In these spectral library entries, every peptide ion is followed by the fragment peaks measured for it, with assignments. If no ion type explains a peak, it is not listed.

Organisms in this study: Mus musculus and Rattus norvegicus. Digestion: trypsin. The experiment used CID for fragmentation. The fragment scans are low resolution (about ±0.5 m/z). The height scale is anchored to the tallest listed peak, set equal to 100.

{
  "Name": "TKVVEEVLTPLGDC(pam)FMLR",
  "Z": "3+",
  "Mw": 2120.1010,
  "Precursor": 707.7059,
  "peak_mz": [419.30, 500.55, 548.91, 561.97, 566.35, 605.50, 612.47, 740.44, 778.64, 785.53, 786.61, 847.56, 855.46, 856.53, 898.61, 899.56, 912.45, 913.47, 937.85, 999.65, 1000.65, 1025.65, 1026.52, 1122.63, 1123.64, 1223.64],
  "h": [2.4, 4.7, 4.6, 100.0, 4.2, 4.9, 22.2, 5.7, 3.3, 7.2, 3.4, 2.1, 9.2, 3.0, 12.0, 4.1, 24.6, 7.7, 9.6, 35.5, 9.8, 5.3, 2.2, 13.3, 6.1, 2.9],
  "assignment": ["y3", "b9²⁺", "b10²⁺", "y9²⁺", "y4", "b11²⁺", "y10²⁺", "y5", "b14²⁺", "b7", "b7 isotope", "y14²⁺", "y6", "y6 isotope", "b8", "b8 isotope", "y7", "y7 isotope", "y16-H2O²⁺ or y16-NH3²⁺", "b9", "b9 isotope", "y8", "y8 isotope", "y9", "y9 isotope", "y10"]
}
P(correct): 90%

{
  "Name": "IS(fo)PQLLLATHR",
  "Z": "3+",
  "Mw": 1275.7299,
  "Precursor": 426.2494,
  "peak_mz": [201.09, 229.10, 350.26, 484.20, 515.81, 524.87, 573.37, 582.40, 597.36],
  "h": [3.7, 7.9, 36.9, 5.3, 3.1, 100.0, 13.9, 15.5, 3.9],
  "assignment": ["a2", "b2", "y9³⁺", "y4", "y9-H2O²⁺", "y9²⁺", "y10-H2O²⁺", "y10²⁺", "y5"]
}
P(correct): 85%